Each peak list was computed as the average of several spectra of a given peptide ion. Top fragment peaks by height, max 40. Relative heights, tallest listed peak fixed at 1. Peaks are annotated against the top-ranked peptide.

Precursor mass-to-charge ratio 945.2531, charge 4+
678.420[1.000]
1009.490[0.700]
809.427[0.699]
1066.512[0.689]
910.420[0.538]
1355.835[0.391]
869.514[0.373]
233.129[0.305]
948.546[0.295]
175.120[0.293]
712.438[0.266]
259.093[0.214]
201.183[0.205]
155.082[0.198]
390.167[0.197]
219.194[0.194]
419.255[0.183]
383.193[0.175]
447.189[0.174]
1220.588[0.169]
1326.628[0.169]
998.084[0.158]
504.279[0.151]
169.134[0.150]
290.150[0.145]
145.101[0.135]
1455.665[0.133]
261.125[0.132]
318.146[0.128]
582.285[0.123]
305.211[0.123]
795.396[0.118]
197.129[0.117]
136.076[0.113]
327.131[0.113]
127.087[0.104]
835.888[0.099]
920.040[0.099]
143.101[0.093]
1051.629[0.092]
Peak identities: y1 (175.120), y6 (712.438), y9 (1355.835), y9++ (678.420), y13++ (869.514), y14++ (920.040), y15++ (948.546), y16++ (998.084), b1 (419.255), b4 (795.396), b5 (910.420), b6 (1009.490), b7 (1066.512), b9 (1326.628), b10 (1455.665), internal-GP-CO (127.087), internal-GP (155.082), internal-PV-CO (169.134), internal-PV (197.129), internal-PY-CO (233.129), internal-PY (261.125), internal-GPY (318.146), internal-DPN (327.131), internal-PVAD (383.193), internal-PYE (390.167), internal-GPYE (447.189), imm(Y) (136.076), cleaved tag (305.211)
Candidate: [iTRAQ8plex]-NFNDDVGPYEQSLVGTPVADPNK[iTRAQ8plex]PLEVVR
Confidence: very strong
Not ruled out: none found
Matched intensity: 76%
Taxon: Escherichia coli
Order not fixed by the main ion series: F2-D4, P8-Y9, Q11-L13, P17-D20, P21-K23, P24-V28

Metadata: Biological source: Escherichia coli. Which fragmentation method? HCD.